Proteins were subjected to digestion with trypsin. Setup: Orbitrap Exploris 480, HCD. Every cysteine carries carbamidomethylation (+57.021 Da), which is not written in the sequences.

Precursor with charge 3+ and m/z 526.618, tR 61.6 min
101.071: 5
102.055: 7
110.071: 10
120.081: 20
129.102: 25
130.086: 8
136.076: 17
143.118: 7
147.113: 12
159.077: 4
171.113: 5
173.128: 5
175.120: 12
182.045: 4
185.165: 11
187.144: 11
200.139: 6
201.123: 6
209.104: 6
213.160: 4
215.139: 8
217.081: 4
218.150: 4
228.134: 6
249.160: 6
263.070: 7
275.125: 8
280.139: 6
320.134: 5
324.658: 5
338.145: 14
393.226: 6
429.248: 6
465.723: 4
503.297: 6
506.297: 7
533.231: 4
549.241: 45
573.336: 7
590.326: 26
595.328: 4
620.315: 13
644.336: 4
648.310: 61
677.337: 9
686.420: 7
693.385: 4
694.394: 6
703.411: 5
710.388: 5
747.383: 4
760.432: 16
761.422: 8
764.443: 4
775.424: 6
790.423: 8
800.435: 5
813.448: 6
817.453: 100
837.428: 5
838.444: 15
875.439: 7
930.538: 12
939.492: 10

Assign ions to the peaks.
[(175.120, "y1"), (503.297, "y4"), (590.326, "y5"), (703.411, "y6"), (760.432, "y7"), (817.453, "y8"), (930.538, "y9"), (209.104, "b2"), (338.145, "b3"), (549.241, "b5"), (275.125, "b5^2+"), (648.310, "b6"), (324.658, "b6^2+"), (875.439, "b9"), (506.297, "y10-H2O^2+"), (320.134, "b3-H2O"), (620.315, "a6"), (143.118, "internal IG-CO"), (171.113, "internal IG"), (173.128, "internal LS-CO"), (185.165, "internal VI-CO"), (187.144, "internal TL-CO"), (201.123, "internal LS"), (213.160, "internal VI"), (215.139, "internal TL"), (228.134, "internal IGG"), (102.055, "Imm-E"), (110.071, "Imm-H")]

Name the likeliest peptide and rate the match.
HAEPNVIGGLSNTLR
ID confidence: 0.99
Close rivals: n/a
Likely interfering peptide: AAHLPEQM(+15.99)IQNIAK, charge 3, m/z 527.28; its peaks: y1 147.113, y2 218.150, b3 280.139, b4 393.226, y5 573.336, y6 686.420, b7 747.383